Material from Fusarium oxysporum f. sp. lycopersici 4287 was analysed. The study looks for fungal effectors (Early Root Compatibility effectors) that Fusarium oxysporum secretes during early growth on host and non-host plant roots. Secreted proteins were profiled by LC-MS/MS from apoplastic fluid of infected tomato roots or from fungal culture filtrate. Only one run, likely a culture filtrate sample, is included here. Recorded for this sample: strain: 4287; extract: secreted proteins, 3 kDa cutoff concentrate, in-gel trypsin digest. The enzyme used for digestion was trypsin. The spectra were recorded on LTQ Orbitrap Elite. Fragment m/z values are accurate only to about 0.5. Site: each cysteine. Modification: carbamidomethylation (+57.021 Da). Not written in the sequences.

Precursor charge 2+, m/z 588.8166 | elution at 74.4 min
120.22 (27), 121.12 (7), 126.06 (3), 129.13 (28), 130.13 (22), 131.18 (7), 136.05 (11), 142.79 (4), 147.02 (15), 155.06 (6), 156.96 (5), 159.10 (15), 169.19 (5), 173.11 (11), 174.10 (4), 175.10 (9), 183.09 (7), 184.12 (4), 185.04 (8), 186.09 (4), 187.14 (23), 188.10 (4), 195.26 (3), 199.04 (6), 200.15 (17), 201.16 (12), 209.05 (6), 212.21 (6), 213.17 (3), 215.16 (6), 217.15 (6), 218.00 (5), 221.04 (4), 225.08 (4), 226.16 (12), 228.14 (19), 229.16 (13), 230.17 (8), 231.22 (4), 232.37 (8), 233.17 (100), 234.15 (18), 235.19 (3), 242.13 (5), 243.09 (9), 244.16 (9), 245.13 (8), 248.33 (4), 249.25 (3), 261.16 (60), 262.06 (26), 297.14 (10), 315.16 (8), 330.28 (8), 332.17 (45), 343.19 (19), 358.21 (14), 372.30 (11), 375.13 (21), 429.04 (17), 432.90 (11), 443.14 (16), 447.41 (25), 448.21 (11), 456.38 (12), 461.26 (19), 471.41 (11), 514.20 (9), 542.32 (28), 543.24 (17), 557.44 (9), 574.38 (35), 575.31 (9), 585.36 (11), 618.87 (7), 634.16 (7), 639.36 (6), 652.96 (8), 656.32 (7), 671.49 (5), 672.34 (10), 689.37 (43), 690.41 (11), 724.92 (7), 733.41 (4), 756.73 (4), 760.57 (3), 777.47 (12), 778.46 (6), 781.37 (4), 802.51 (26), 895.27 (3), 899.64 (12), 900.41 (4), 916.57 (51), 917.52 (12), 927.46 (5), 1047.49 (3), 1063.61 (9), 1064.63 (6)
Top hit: LFNLDLEANK
P(correct): 0.99
Runners-up: none found
Modifications: none; Calculated mass: 1175.6186 Da; Error: +0.0 ppm; Explained intensity: 46%; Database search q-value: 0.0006; Order taken from the database: A8-N9
Fragment ions:
* 120.22 = immonium F
* 129.13 = y1-H2O
* 147.02 = y1
* 233.17 = a2
* 243.09 = b2-H2O or y2-H2O
* 244.16 = y2-NH3 or b2-NH3
* 261.16 = y2 or b2
* 315.16 = y3-NH3
* 332.17 = y3
* 358.21 = b3-NH3
* 375.13 = b3
* 461.26 = y4
* 574.38 = y5
* 575.31 = y5 isotope
* 585.36 = b5-H2O
* 672.34 = y6-NH3
* 689.37 = y6
* 690.41 = y6 isotope
* 802.51 = y7
* 916.57 = y8
* 917.52 = y8 isotope
* 1063.61 = y9
* 1064.63 = y9 isotope